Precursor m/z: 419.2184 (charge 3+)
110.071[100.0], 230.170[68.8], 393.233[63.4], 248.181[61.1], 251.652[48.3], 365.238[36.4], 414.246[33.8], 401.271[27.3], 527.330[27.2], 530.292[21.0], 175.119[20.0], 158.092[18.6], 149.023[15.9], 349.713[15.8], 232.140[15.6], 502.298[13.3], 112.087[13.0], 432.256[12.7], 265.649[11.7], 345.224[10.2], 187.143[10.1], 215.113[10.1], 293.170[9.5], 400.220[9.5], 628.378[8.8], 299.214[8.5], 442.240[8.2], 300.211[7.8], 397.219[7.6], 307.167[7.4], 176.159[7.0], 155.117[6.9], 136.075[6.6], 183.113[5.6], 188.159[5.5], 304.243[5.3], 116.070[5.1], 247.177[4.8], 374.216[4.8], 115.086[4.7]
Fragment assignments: 175.119 = y1 +R | 232.140 = y2 +G | 345.224 = y3 +L | 432.256 = y4 +S | 393.233 = b1 +(tmt)-Y | 530.292 = b2 +H | 265.649 = b2^2 | 158.092 = y1-17 | 215.113 = y2-17 | 414.246 = y4-18 | 527.330 = y5-18 | 628.378 = y6-98 | 307.167 = b3-98^2 | 365.238 = a1 | 502.298 = a2 | 110.071 = imm(H) | 112.087 = imm(R-17) | 136.075 = imm(Y) | 230.170 = tag ion
Putative peptide: (tmt)-YHT(ph)LSLGR - uncertain; or (tmt)-YHTLS(ph)LGR - uncertain
Same sequence; the site is what is uncertain.
From protein: Ubiquitin carboxyl-terminal hydrolase 43 (USP43, Q70EL4) | Species: Homo sapiens

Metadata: The sample was sourced from Homo sapiens. Sample details: strain: KKU-100; material: biliary tract cancer cells; extract: IMAC phosphopeptide enrichment. Digestion of the proteins employed trypsin. Spectrometer: Q Exactive.